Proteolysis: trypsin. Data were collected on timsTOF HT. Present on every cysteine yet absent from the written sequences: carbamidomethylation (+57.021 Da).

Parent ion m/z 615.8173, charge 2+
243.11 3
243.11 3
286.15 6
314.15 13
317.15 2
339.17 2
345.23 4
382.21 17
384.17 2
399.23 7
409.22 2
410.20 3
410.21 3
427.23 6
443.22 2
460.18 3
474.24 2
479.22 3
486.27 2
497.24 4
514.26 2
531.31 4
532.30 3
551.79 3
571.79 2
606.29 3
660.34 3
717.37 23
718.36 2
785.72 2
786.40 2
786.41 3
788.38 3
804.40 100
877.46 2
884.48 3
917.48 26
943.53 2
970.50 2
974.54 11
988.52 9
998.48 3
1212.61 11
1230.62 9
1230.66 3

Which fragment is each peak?
mz,ion
804.40,y7
917.48,y8
717.37,y6
314.15,b4
988.52,y9
1230.62,precursor
399.23,a5
286.15,a4
427.23,b5
531.31,y4
345.23,y3
497.24,b6-NH3
410.21,b5-NH3
243.11,b3
460.18,internal SGEW
551.79,y10^2
660.34,y5
514.26,b6
486.27,a6
571.79,y11-NH3^2
786.40,y7-H2O
409.22,b5-H2O
970.50,y9-H2O

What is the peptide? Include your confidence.
AGNAISGEWIGR
Posterior probability: 0.99

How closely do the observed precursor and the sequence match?
Theory gives m/z 615.8149; the error is then +3.9 ppm.

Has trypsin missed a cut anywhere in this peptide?
Zero.

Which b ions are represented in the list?
b3, b4, b5 and b6.